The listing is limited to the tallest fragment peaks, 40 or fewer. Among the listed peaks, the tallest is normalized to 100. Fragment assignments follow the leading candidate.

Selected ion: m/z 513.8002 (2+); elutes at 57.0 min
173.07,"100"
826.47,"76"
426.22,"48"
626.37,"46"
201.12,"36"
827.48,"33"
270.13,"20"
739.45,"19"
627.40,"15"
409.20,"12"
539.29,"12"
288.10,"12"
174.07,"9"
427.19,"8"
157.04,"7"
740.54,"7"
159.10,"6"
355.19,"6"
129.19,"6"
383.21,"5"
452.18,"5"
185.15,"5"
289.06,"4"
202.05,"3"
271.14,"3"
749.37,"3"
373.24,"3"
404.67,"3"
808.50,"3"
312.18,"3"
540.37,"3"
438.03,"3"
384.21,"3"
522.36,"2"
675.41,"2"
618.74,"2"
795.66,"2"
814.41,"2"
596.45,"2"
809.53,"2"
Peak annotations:
m/z 426.22: y4+
m/z 539.29: y5+
m/z 626.37: y6+
m/z 739.45: y7+
m/z 826.47: y8+
m/z 201.12: b2+
m/z 288.10: b3+
m/z 157.04: y1-H2O+
m/z 312.18: y3-NH3+
m/z 409.20: y4-NH3+
m/z 522.36: y5-NH3+
m/z 808.50: y8-H2O+
m/z 270.13: b3-H2O+
m/z 383.21: b4-H2O+
m/z 173.07: a2+
m/z 373.24: a4+
m/z 427.19: y4+ iso1
m/z 540.37: y5+ iso1
m/z 627.40: y6+ iso1
m/z 740.54: y7+ iso1
m/z 827.48: y8+ iso1
Ranking:
1. SLSLSLPGPR (99%)
Molecular formula: C45H79N13O14
Precursor error: -1.1 ppm
Bond coverage: 5 of 9
Protein: 3',5'-cyclic-AMP phosphodiesterase 4A (Pde4a, O89084)
Order taken from the database: S1-L2, P7-R10

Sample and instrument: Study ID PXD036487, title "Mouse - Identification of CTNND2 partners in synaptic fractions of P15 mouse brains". Sample origin: Mus musculus. Sample details: strain: Swiss; material: brain synaptic membrane fraction; time: postnatal day 15. Proteins were digested with trypsin. Setup: Orbitrap Fusion, HCD. Fragment m/z values are accurate only to about 0.5.